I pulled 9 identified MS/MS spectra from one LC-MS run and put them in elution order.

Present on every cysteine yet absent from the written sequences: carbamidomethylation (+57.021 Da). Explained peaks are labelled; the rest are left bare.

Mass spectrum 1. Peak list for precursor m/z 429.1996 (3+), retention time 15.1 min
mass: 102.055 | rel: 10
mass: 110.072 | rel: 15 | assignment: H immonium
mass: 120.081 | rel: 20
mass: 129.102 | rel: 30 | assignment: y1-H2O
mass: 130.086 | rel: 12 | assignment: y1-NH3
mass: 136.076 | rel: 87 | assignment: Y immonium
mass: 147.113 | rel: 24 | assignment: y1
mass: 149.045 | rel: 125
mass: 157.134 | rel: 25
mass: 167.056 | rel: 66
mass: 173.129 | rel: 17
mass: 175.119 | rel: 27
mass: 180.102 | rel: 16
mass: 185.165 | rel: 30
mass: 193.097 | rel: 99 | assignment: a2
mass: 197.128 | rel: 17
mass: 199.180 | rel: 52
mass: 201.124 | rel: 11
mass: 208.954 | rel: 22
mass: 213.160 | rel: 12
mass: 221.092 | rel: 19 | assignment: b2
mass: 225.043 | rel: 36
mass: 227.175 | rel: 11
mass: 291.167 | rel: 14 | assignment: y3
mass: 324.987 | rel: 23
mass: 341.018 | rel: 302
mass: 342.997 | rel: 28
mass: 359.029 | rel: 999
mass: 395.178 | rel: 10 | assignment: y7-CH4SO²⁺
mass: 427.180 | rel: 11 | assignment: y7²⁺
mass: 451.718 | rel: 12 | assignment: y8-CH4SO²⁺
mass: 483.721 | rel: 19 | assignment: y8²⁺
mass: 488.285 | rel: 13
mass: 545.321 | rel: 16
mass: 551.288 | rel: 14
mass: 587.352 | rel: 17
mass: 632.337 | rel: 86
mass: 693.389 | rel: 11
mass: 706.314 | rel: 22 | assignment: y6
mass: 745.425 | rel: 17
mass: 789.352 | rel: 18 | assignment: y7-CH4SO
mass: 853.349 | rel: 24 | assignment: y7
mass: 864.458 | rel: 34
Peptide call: GYVLM(+15.99)DYHSGK
Certainty: 90%
Elemental formula: C57H84N14O18S
Bond coverage: 6 of 10
From protein: serine-type D-Ala-D-Ala carboxypeptidase (VC_0947, Q9KTF5)

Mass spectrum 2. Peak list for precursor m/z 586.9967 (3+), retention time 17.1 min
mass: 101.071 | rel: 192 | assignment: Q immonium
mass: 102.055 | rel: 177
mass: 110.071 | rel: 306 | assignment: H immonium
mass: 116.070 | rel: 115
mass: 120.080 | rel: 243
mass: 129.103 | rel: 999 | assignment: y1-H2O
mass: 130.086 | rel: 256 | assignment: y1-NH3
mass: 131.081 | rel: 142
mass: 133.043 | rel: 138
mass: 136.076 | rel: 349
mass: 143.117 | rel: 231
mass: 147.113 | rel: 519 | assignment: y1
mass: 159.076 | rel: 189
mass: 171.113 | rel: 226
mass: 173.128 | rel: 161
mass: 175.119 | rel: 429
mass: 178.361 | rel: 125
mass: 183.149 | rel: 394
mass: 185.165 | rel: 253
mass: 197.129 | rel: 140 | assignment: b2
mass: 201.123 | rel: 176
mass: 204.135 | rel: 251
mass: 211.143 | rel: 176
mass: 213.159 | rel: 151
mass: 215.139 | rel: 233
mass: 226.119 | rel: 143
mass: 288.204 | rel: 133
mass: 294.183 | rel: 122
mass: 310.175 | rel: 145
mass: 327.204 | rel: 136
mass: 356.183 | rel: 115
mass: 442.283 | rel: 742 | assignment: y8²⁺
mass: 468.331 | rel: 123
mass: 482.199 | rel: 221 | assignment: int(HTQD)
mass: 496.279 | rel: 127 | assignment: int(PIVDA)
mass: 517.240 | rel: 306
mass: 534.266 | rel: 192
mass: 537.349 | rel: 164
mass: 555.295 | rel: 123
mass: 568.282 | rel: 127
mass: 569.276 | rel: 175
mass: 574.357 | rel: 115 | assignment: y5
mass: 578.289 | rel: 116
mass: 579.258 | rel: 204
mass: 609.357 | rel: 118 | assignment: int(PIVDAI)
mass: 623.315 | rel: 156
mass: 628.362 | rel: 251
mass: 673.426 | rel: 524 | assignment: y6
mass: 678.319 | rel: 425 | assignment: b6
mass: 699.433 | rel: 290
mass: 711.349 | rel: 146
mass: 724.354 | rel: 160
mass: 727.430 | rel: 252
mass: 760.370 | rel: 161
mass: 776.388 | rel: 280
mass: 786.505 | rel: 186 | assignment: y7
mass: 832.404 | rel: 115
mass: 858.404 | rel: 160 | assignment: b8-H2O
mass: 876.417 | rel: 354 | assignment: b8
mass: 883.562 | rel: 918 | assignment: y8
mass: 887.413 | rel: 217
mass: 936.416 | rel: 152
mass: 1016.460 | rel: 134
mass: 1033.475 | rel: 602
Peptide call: VPHTQDPTPIVDAIKK
Certainty: 90%
Elemental formula: C79H131N21O24
Bond coverage: 7 of 15
From protein: Sco1-related protein (VC_A0038, Q9KNC7)

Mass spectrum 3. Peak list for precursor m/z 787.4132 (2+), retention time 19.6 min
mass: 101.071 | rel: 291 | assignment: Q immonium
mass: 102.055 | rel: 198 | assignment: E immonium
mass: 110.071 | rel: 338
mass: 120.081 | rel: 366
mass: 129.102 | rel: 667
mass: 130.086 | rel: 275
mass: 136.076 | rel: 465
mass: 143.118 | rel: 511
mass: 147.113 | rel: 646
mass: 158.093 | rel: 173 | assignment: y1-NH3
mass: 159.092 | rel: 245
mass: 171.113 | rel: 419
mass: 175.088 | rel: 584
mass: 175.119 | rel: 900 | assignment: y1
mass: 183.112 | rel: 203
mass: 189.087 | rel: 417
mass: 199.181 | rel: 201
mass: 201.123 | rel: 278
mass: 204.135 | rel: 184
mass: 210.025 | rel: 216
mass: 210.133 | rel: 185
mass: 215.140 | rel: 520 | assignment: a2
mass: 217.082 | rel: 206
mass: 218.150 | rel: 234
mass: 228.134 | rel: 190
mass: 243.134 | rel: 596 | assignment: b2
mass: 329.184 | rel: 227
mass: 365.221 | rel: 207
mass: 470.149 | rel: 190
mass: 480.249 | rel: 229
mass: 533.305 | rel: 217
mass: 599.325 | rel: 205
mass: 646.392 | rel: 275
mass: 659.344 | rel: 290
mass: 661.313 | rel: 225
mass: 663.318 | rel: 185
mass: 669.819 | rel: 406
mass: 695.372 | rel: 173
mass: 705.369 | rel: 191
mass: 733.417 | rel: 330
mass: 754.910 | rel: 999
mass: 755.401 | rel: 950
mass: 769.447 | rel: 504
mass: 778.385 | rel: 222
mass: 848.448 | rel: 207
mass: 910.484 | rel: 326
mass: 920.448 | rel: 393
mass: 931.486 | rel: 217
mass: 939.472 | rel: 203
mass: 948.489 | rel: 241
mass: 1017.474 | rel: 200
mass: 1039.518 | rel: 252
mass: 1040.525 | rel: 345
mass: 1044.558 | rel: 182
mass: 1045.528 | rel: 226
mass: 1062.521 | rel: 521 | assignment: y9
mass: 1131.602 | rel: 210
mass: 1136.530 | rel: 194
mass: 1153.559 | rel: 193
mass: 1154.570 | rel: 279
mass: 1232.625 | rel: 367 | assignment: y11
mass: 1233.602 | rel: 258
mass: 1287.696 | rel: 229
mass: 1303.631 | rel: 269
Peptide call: IEVGINTQSLSEQR
Certainty: 90%
Elemental formula: C65H112N20O25
Bond coverage: 4 of 13
From protein: LysM domain-containing protein (VC_2567, Q9KP12)

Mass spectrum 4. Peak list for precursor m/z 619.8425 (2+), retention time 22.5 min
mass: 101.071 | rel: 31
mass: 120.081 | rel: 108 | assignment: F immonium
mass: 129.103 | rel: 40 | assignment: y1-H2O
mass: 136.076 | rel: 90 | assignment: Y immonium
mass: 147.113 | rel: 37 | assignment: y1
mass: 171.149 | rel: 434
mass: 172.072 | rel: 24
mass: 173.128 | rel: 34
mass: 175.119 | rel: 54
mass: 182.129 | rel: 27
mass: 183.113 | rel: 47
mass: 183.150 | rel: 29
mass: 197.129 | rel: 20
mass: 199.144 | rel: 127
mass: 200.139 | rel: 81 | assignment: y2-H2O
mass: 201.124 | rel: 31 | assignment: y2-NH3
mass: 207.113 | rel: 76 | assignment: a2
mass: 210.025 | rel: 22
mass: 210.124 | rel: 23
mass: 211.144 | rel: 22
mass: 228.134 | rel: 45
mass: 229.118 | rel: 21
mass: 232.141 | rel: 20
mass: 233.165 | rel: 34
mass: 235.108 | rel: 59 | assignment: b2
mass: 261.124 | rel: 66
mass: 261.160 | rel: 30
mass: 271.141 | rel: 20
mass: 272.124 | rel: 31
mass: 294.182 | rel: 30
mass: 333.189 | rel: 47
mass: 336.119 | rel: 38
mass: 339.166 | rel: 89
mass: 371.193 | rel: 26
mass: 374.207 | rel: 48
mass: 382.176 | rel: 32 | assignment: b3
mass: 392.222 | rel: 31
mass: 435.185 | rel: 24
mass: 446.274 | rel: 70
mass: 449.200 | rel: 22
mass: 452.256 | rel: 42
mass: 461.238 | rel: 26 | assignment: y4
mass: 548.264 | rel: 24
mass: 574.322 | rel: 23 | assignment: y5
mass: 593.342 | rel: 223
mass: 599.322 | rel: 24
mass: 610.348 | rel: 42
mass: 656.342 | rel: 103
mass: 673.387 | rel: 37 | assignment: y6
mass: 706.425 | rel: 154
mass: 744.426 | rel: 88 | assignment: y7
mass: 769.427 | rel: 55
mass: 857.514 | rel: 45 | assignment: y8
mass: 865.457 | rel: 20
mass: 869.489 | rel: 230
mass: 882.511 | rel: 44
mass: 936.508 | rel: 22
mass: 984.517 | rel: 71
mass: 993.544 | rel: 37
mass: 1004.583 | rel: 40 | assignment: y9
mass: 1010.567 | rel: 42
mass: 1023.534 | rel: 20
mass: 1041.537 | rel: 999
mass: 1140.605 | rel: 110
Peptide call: AYFLAVINEAK
Certainty: 90%
Elemental formula: C59H91N13O16
Bond coverage: 7 of 10
From protein: Lipoprotein (VC_0973, Q9KTC9)
Likely co-fragmented peptide: VVGDYLFLTGR/2 at m/z 620.34, with 175.119 [y1]; 199.144 [b2]; 232.141 [y2]; 333.189 [y3]; 371.193 [b4]; 446.274 [y4]; 593.342 [y5]; 706.425 [y6]; 869.489 [y7]; 984.517 [y8]; 1041.537 [y9]; 1140.605 [y10]

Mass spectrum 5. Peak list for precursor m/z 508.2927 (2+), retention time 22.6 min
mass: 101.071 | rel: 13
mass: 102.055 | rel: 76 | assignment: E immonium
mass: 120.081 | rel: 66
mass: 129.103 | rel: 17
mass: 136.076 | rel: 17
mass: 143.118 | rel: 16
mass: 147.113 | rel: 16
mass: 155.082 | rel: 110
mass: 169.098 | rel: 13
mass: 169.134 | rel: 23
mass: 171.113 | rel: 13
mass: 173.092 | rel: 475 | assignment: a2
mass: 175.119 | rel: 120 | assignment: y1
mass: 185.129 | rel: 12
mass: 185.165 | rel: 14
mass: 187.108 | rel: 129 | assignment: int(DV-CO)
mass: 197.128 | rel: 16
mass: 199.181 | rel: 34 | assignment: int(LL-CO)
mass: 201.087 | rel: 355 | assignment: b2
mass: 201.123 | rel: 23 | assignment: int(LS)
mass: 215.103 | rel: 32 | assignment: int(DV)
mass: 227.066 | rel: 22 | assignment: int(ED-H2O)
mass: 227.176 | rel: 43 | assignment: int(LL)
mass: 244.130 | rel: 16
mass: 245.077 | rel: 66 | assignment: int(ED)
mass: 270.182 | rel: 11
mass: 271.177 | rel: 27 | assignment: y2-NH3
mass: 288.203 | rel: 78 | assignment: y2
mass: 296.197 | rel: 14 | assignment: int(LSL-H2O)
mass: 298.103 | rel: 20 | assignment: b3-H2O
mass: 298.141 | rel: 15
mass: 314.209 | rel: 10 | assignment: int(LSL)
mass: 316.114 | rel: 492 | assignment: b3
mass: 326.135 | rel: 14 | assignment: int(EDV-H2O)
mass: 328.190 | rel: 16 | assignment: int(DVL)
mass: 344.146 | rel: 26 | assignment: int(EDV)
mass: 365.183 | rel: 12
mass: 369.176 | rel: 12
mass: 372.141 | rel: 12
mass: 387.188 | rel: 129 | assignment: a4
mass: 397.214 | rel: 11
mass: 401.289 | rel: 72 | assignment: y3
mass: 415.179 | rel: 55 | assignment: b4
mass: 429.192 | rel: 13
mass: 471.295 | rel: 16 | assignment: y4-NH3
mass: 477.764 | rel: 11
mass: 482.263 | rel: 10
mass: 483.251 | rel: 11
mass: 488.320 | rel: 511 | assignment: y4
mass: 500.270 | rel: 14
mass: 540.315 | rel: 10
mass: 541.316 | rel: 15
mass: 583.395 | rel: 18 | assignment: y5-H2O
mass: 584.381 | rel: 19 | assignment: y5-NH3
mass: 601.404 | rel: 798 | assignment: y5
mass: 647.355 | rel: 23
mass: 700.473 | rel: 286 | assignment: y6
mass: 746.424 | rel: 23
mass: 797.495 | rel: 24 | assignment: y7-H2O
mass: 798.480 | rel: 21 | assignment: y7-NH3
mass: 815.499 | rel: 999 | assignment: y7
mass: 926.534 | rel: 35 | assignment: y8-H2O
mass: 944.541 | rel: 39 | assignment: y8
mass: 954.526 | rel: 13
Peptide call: AEDVLSLLR
Certainty: 99%
Elemental formula: C44H78N12O15
Bond coverage: 8 of 8
From protein: Recombination-associated protein RdgC (rdgC, Q9KU12)

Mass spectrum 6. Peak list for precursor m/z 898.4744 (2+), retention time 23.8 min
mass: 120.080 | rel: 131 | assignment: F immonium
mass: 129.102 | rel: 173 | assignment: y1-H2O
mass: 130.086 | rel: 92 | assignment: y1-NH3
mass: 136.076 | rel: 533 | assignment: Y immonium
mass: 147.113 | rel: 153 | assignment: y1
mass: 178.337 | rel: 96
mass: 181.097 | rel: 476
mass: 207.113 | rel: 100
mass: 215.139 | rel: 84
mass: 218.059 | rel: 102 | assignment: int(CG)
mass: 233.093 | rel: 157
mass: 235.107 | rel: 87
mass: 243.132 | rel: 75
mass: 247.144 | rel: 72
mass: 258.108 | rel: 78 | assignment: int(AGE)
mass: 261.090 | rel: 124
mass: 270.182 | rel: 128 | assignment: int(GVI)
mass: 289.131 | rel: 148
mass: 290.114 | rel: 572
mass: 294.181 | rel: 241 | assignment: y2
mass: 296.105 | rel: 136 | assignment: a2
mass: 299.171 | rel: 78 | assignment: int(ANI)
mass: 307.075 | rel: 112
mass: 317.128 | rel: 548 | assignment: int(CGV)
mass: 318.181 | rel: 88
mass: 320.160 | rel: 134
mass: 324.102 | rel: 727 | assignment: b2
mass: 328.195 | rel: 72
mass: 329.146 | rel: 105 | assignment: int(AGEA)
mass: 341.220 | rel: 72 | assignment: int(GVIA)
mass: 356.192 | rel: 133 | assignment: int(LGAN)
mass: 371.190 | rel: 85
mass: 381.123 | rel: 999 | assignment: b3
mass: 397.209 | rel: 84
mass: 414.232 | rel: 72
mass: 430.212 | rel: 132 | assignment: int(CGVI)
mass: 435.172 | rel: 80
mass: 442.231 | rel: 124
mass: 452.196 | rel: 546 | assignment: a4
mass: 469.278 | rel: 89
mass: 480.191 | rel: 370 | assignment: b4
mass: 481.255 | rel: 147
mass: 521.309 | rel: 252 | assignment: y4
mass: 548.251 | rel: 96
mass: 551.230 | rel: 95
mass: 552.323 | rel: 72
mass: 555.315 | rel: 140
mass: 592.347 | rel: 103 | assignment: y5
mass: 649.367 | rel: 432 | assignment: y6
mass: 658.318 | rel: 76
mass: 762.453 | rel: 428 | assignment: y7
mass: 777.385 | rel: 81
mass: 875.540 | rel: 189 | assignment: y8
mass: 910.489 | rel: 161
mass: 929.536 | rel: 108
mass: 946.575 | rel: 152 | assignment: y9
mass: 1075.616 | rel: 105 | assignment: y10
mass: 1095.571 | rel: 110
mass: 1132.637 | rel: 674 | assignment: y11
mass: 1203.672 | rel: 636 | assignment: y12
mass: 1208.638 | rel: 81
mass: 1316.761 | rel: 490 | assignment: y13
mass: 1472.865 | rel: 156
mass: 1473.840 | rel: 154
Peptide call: YCGVIAGEAILGANIFK
Certainty: 99%
Elemental formula: C82H130N20O23S
Bond coverage: 14 of 16
From protein: UPF0145 protein VC_A0951 (VC_A0951, Q9KKZ9)

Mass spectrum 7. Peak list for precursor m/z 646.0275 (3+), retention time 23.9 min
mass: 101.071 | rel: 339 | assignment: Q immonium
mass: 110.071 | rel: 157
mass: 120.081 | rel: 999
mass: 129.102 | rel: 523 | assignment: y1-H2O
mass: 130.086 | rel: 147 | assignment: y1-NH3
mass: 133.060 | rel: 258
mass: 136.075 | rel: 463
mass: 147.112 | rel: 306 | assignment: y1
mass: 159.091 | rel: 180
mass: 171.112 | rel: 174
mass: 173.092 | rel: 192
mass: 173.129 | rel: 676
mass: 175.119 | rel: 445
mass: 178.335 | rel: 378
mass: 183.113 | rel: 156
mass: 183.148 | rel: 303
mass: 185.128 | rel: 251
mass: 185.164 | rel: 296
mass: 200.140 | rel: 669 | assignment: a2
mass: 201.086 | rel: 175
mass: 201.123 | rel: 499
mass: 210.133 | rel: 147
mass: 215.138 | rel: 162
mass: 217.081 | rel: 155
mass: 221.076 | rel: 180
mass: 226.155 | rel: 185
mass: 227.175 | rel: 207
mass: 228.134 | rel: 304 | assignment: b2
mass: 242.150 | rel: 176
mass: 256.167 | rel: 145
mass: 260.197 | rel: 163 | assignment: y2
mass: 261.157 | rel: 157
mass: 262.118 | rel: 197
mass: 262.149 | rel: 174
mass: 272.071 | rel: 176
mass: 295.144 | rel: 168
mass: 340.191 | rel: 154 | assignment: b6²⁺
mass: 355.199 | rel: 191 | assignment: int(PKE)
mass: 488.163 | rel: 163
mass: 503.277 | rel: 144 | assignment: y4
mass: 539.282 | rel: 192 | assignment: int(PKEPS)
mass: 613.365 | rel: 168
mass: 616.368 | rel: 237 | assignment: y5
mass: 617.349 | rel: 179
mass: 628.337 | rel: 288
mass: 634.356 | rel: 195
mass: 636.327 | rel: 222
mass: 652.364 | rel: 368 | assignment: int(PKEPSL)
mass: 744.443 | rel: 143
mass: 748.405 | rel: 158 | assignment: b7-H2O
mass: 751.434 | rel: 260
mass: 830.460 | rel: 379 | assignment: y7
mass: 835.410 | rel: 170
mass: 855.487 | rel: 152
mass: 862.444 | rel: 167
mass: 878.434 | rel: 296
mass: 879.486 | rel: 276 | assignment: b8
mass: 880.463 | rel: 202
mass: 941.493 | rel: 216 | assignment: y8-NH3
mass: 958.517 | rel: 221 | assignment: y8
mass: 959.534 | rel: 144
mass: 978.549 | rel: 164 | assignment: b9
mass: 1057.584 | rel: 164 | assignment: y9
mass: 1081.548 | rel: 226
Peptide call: NLPKEPSLVQDVLDQLK
Certainty: 99%
Elemental formula: C86H146N22O28
Bond coverage: 9 of 16
From protein: Nucleotide-binding protein VC_2532 (VC_2532, Q9KP47)

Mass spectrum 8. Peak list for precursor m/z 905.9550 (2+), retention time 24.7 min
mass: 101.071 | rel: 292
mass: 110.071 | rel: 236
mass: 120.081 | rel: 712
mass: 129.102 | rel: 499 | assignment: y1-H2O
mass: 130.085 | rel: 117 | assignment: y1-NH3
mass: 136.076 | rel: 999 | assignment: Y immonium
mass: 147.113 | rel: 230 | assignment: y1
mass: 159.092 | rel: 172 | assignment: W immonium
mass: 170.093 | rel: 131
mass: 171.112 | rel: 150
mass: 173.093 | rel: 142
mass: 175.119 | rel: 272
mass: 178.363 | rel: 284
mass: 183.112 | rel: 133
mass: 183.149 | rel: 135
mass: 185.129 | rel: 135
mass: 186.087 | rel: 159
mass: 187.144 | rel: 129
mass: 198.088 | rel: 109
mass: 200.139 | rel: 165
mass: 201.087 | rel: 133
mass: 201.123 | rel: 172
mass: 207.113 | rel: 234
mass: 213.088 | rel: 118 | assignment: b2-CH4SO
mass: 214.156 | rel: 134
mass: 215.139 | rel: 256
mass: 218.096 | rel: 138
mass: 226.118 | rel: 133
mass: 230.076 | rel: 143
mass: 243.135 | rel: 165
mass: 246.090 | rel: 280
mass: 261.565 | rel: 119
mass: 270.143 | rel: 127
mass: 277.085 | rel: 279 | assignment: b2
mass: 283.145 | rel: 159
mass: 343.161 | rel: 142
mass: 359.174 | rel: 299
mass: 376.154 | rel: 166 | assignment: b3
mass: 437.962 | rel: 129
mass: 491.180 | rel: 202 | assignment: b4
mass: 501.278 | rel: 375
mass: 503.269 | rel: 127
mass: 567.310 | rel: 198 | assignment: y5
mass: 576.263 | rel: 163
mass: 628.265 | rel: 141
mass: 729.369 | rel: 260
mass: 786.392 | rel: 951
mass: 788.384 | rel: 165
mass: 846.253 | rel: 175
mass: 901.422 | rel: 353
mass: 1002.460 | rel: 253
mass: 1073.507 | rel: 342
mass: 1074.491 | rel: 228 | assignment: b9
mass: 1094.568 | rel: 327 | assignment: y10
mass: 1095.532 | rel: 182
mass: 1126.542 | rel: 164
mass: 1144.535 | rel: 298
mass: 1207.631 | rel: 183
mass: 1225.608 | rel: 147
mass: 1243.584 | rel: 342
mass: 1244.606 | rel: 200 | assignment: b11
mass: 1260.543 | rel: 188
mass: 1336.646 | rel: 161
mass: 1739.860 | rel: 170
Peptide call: M(+15.99)EVDLLWNGGIGTYVK
Certainty: 99%
Elemental formula: C82H127N19O25S
Bond coverage: 7 of 15
From protein: Uncharacterized protein (VC_1492, Q9KRZ1)
Likely co-fragmented peptide: NMITGAAQMDGGILVVAATDGPMPQTR/3 at m/z 905.78, with 175.119 [y1]; 246.090 [b2]; 359.174 [b3]; 501.278 [y4]; 729.369 [y6]; 786.392 [y7]; 901.422 [y8]; 1002.460 [y9]; 1073.507 [y10]; 1144.535 [y11]

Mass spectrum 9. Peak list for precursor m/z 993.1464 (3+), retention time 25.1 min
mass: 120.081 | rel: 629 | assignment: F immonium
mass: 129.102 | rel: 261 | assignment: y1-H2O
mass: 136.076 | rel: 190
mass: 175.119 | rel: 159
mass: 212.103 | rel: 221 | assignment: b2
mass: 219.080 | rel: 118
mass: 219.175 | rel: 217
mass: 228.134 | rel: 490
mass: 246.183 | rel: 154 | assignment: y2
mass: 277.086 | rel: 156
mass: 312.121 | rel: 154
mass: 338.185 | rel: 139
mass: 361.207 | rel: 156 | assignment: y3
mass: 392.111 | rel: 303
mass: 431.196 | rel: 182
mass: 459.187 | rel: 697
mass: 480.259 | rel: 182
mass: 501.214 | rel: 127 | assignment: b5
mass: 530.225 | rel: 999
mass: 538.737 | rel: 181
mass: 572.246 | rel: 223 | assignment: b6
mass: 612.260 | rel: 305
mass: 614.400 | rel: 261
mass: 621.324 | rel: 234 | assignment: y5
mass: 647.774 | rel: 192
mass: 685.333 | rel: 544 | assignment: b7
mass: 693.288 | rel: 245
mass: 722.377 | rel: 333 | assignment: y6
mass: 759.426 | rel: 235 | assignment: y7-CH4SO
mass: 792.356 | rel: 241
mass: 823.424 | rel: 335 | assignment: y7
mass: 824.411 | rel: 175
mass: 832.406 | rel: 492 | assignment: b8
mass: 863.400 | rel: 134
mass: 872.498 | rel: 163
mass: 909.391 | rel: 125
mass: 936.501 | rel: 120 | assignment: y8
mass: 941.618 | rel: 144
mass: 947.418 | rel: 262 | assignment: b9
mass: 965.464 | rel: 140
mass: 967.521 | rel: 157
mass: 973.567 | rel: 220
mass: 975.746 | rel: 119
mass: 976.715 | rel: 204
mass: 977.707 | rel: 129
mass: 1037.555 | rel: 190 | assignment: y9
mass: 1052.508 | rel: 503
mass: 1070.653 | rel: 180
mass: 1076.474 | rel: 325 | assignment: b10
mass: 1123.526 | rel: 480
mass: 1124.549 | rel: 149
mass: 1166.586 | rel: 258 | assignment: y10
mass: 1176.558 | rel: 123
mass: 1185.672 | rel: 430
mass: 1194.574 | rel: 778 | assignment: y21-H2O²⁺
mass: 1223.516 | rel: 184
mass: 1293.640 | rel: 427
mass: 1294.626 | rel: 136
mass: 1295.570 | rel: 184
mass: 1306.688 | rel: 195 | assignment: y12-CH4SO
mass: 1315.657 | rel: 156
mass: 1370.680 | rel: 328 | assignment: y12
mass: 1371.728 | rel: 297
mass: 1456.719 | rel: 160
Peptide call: NPAAM(+15.99)ALFDEMSLSLGFETITTM(+15.99)IDVK
Certainty: 99%
Elemental formula: C130H209N29O44S3
Bond coverage: 16 of 26
From protein: Outer membrane protein transport protein (G3T61_06510, A0A6A9VG11)

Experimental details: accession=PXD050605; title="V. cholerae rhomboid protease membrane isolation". Biological source: Vibrio cholerae O1 biovar El Tor str. N16961. Sample details: strain: N16961; material: membrane fraction; fraction: gel band 10. Protein cleavage by trypsin. MS instrument: Orbitrap Fusion Lumos.